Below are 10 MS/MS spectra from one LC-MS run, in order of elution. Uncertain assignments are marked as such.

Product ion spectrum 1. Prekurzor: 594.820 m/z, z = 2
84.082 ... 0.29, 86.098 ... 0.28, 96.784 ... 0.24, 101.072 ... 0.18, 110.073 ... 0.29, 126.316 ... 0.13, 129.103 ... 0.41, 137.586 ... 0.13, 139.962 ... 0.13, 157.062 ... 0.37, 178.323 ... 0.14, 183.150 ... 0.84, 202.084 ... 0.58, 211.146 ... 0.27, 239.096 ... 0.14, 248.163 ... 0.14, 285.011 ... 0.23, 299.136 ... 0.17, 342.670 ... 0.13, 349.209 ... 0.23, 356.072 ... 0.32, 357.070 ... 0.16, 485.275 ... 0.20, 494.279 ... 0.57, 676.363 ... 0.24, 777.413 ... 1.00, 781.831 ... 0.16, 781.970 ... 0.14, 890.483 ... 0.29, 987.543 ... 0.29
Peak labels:
84.082	immonium K-NH3
86.098	immonium L/I
101.072	immonium Q
129.103	y1-H2O
183.150	internal PL-CO
202.084	b2
211.146	internal PL
248.163	y2
299.136	b3
349.209	y3
485.275	y9-H2O(2+)
494.279	y9(2+)
676.363	y6
777.413	y7
987.543	y9
Candidate sequences:
  SNPLTAQQTTK | very strong, 99%
Formula: C49H85N15O19; Matched intensity: 65%; From protein: Fibronectin (Fn1, P11276); Position in protein: 985-995

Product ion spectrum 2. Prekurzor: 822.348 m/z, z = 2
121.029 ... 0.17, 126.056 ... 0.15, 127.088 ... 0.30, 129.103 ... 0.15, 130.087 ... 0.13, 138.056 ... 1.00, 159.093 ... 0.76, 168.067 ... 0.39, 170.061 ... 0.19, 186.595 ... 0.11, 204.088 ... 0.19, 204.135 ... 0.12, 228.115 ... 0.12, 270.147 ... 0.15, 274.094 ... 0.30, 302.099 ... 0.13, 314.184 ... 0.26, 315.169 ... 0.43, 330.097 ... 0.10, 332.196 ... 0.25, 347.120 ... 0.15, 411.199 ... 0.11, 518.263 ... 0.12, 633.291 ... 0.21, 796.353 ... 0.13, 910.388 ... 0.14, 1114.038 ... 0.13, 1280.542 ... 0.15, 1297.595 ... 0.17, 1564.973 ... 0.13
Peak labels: no ion series assigned
Candidate sequences: not identified

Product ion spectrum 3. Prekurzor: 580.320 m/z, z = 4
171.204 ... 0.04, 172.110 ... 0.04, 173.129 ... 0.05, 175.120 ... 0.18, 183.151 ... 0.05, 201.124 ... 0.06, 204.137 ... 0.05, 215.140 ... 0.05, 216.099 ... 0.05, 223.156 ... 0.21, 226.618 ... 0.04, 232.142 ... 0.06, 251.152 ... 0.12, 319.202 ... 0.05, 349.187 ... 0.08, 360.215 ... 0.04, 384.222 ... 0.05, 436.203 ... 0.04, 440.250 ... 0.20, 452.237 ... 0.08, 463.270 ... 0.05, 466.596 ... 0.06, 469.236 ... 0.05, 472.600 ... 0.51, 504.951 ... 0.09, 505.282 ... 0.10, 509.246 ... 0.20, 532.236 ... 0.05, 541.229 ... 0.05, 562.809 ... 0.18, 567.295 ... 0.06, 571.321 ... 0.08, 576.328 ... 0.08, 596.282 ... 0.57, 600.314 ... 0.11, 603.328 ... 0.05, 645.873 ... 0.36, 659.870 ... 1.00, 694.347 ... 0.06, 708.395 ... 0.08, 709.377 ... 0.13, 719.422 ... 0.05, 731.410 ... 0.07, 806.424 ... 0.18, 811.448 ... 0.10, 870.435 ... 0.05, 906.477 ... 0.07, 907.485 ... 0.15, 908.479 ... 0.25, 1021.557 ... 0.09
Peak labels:
173.129	internal SL-CO
175.120	y1
201.124	internal SL
226.618	y4(2+)
349.187	b5(2+)
384.222	b9(3+)
440.250	b11(3+)
452.237	y9(2+)
472.600	b12(3+)
504.951	b13(3+)
505.282	b13(3+) M+1
509.246	y5
596.282	y6
600.314	b4
659.870	b11(2+)
708.395	b12(2+)
709.377	y7
806.424	y8
811.448	y16(2+)
Candidate sequences:
  RK(cam)EEPPSLRPAPPPISGGGYR | very weak, 30%
  (cam)-RKEEPPSLRPAPPPISGGGYR | very weak, 20%
  RKE(cam)EPPSLRPAPPPISGGGYR | very weak, 10%
  RKEE(cam)PPSLRPAPPPISGGGYR | very weak, 10%
  something else | very weak, 30%

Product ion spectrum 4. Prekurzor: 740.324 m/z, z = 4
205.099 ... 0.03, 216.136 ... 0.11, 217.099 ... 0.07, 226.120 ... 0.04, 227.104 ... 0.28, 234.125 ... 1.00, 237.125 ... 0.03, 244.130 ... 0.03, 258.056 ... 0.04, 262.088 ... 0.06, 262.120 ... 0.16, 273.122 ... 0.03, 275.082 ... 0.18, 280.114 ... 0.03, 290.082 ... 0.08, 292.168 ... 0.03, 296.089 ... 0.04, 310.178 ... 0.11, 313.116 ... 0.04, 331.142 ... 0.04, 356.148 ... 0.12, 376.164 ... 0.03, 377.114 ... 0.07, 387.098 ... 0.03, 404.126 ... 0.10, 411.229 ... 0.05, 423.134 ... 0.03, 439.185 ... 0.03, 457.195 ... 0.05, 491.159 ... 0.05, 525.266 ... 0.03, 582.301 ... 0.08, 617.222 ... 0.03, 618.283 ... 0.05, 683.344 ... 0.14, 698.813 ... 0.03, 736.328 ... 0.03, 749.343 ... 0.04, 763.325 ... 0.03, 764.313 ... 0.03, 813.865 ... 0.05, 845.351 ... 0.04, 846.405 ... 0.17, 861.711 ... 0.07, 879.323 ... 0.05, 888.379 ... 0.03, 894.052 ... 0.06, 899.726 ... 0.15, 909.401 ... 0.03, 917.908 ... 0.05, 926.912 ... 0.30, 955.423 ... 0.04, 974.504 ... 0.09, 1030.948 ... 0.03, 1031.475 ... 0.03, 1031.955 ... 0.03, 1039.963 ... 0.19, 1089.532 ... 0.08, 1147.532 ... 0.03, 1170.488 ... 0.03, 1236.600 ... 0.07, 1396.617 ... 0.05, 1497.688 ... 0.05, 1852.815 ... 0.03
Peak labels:
216.136	internal SK
227.104	internal PE
234.125	a2
244.130	internal DK
262.088	internal TC(cam)
262.120	b2
273.122	internal TGN
275.082	internal NC(cam)
290.082	internal C(cam)E
292.168	y2-H2O
310.178	y2
356.148	internal EPE
376.164	b3
377.114	internal C(cam)ES
404.126	internal NC(cam)E
411.229	y3
423.134	internal C(cam)FD
457.195	internal PEET
491.159	internal NC(cam)ES
525.266	y4
582.301	y5
618.283	y15(3+)
683.344	y6
698.813	y11(2+)
749.343	y12(2+)
813.865	y13(2+)
846.405	y7
861.711	y21(3+)
899.726	y22(3+)
917.908	y15-H2O(2+)
926.912	y15(2+)
974.504	y8
1030.948	y17-H2O(2+)
1039.963	y17(2+)
1089.532	y9
1147.532	y19(2+)
1236.600	y10
1396.617	y11
1497.688	y12
1852.815	y15
Candidate sequences:
  (cam)-GFNC(cam)ESKPEPEETC(cam)FDKYTGNTYK | moderate, 70%
  something else | very weak, 30%

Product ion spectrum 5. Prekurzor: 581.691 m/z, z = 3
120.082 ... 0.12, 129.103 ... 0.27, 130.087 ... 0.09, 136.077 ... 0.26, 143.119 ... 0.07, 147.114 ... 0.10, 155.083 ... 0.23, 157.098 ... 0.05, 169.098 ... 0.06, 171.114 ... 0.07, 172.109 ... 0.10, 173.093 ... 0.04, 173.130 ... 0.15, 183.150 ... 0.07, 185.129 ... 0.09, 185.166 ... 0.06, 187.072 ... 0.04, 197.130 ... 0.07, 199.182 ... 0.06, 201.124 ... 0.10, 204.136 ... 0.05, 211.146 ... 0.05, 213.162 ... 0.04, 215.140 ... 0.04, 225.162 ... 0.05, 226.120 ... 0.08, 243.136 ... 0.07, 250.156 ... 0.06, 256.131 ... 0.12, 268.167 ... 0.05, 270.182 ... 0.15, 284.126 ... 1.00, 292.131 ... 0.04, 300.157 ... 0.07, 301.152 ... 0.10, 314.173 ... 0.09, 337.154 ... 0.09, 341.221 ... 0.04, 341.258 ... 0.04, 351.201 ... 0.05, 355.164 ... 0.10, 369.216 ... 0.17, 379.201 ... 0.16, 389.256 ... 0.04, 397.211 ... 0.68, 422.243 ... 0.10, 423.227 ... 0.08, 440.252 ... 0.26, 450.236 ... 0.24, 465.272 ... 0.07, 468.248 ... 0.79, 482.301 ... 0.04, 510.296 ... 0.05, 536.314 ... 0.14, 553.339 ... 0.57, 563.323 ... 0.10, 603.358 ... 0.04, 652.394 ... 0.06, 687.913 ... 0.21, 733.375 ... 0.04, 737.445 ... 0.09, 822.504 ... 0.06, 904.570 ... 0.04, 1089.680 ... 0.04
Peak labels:
120.082	immonium F
129.103	a2
130.087	y1-NH3
147.114	y1
157.098	b2
270.182	b3
389.256	y3
440.252	b9-NH3(2+)
563.323	b11-NH3(2+)
652.394	y11(2+)
687.913	y12(2+)
737.445	y13(2+)
822.504	y15(2+)
904.570	y8
1089.680	y9
Candidate sequences:
  VGLVAVDK(cam)GVFVLNKK | weak, 60%
  something else | weak, 40%

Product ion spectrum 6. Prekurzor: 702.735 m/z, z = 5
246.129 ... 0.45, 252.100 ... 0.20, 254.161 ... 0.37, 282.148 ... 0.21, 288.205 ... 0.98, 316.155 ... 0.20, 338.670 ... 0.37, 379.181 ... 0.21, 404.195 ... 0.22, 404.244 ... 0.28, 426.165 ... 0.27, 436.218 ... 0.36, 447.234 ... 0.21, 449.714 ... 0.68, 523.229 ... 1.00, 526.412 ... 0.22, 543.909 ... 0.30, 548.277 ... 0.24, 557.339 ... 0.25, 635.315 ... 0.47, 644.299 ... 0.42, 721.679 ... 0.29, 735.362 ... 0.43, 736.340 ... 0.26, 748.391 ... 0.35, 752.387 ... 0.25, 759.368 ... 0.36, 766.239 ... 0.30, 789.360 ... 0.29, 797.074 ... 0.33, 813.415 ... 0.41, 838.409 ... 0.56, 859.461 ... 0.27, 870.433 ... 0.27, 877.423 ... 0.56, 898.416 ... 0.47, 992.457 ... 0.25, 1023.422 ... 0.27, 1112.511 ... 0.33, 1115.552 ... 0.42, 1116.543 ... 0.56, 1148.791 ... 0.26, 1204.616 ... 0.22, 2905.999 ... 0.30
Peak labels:
254.161	b2
449.714	b8(2+)
523.229	b9(2+)
557.339	y5
644.299	b11(2+)
735.362	b7
752.387	y13(2+)
838.409	y15(2+)
898.416	b8
1023.422	b18-NH3(2+)
1115.552	y9-NH3
Candidate sequences:
  RPHETGGYM(ox)LEC(cam)LC(cam)LGN(deam)GKGEWTC(cam)KPIAEK with an M+1 precursor | strong, 90%
Formula: C149H234N42O48S4; Matched intensity: 32%; From protein: Fibronectin (Fn1, P11276); Position in protein: 157-186

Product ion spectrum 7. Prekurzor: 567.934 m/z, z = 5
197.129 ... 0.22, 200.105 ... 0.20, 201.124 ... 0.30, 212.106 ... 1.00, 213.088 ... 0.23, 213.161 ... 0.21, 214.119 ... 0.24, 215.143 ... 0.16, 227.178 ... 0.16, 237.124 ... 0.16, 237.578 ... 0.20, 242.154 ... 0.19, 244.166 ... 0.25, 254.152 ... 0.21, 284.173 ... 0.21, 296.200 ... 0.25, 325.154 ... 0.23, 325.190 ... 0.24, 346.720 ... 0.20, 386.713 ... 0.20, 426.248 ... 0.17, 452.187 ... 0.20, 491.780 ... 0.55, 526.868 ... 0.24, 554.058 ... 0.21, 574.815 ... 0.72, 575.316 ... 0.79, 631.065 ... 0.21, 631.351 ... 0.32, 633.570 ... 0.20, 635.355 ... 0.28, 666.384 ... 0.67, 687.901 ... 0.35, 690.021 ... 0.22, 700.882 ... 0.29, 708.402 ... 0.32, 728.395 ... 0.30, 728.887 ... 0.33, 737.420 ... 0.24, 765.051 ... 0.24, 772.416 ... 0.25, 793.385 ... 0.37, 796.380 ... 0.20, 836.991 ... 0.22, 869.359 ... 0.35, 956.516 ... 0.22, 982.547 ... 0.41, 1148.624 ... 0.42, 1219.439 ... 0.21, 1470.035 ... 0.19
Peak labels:
201.124	b2
214.119	internal GGV
284.173	y2
296.200	b3-H2O
325.190	internal LPN
574.815	y9(2+)
575.316	y9(2+) M+1
666.384	y17(3+)
687.901	y11(2+)
708.402	b8-H2O
1148.624	y9
Candidate sequences:
  VTIAQGGVLPNIQAVLLPKKTESH(cam)HK | very weak, 15%
  VTIAQGGVLPNIQAVLLPKK(cam)TESHHK | very weak, 10%
  VTIAQGGVLPNIQAVLLPK(cam)KTESHHK | very weak, 10%
  something else | moderate, 65%

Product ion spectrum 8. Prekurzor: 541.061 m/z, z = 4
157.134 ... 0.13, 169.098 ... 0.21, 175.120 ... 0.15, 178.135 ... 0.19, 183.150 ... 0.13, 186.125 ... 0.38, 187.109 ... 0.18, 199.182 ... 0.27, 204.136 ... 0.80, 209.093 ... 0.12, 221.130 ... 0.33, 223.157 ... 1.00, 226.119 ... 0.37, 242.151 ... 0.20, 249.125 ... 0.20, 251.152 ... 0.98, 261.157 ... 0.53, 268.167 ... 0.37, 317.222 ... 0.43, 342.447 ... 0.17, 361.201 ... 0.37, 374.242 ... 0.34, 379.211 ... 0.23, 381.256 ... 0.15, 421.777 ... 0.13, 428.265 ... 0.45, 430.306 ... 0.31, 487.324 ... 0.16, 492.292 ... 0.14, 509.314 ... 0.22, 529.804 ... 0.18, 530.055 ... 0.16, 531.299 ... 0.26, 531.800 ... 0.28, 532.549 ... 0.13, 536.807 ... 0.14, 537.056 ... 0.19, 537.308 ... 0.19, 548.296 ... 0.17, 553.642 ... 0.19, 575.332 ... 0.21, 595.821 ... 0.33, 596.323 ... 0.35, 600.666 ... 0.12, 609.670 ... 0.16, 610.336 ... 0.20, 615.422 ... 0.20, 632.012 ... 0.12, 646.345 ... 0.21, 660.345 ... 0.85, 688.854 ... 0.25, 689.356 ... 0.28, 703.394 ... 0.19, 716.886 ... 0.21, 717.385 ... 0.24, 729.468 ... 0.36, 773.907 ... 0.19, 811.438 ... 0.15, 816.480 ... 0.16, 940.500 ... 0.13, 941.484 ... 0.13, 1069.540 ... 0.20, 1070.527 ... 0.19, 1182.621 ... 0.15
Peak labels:
186.125	y2-H2O
187.109	y2-NH3
204.136	y2
223.157	a2
242.151	internal LQ
251.152	b2
317.222	y3
361.201	b3-H2O
379.211	b3
421.777	y7(2+)
430.306	y4
492.292	b4
531.299	b9(2+)
531.800	b9(2+) M+1
536.807	precursor-NH3(4+)
537.056	precursor-NH3(4+) M+1
537.308	precursor-NH3(4+) M+2
595.821	b10(2+)
596.323	b10(2+) M+1
615.422	y5
660.345	b11(2+)
716.886	b12(2+)
717.385	b12(2+) M+1
729.468	y6
773.907	b13(2+)
Candidate sequences:
  HLQLAIRNDEELNK(cam)LLGK | weak, 60%
  HLQLAIRNDEELNKLLGK(cam) | very weak, 15%
  something else | very weak, 25%

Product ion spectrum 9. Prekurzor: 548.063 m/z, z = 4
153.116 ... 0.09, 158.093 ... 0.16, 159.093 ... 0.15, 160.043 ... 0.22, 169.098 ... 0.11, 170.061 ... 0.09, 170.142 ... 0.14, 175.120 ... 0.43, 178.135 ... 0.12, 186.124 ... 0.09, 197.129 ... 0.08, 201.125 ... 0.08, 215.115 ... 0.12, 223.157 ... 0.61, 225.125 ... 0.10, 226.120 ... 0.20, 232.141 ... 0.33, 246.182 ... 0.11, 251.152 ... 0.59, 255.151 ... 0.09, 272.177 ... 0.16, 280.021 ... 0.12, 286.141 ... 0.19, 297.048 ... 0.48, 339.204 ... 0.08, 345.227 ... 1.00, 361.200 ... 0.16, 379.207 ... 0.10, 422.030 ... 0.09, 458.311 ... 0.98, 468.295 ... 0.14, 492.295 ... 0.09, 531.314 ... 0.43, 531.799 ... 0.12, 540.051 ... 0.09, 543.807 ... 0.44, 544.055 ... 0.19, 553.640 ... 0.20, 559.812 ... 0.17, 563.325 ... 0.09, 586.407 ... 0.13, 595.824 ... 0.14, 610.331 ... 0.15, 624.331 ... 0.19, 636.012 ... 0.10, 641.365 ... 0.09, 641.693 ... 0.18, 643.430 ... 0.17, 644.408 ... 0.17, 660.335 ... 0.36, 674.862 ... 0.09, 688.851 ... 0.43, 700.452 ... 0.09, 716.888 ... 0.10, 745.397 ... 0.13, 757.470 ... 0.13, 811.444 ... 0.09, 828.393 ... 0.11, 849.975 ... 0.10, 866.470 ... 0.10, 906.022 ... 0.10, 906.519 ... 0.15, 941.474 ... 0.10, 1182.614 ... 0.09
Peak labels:
158.093	y1-NH3
175.120	y1
215.115	y2-NH3
223.157	a2
232.141	y2
251.152	b2
345.227	y3
361.200	b3-H2O
379.207	b3
458.311	y4
492.295	b4
543.807	precursor-NH3(4+)
544.055	precursor-NH3(4+) M+1
559.812	b9(2+)
586.407	y5
624.331	b10(2+)
688.851	b11(2+)
700.452	y6
745.397	b12(2+)
866.470	b14(2+)
906.022	y15(2+)
906.519	y15(2+) M+1
Candidate sequences:
  HLQLAIRND(cam)EELNKLLGR | weak, 60%
  something else | weak, 40%

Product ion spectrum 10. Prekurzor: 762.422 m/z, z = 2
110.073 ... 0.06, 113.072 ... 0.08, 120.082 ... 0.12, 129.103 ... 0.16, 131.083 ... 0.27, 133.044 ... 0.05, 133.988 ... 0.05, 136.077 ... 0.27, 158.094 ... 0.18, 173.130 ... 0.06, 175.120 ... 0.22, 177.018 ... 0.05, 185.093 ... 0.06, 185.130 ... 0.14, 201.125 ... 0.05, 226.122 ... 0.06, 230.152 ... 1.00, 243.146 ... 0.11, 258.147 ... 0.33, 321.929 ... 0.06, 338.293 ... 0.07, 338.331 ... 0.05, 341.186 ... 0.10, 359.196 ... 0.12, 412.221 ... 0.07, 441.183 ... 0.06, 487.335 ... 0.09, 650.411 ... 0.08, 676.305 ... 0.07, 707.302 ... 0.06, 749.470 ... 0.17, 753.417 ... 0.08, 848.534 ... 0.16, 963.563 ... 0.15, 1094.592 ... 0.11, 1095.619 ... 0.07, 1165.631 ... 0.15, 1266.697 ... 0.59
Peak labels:
131.083	a1
136.077	immonium Y
158.094	y1-NH3
173.130	internal VT-CO
175.120	y1
185.130	internal AL
201.125	internal VT
230.152	a2
258.147	b2
341.186	b3-H2O
359.196	b3
412.221	b4-H2O
487.335	y4
650.411	y5
676.305	b6
749.470	y6
753.417	precursor-H2O(2+)
848.534	y7
963.563	y8
1094.592	y9
1165.631	y10
1266.697	y11
Candidate sequences:
  (cam)-TVTAMDVVYALKR | weak, 60%
  something else | weak, 40%

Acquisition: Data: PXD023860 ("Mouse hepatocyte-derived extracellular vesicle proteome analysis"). The biological material was derived from Mus musculus. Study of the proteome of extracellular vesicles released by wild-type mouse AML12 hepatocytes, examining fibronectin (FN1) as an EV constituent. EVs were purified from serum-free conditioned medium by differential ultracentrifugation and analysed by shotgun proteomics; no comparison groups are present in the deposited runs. enzyme=trypsin. These spectra were measured on Q Exactive.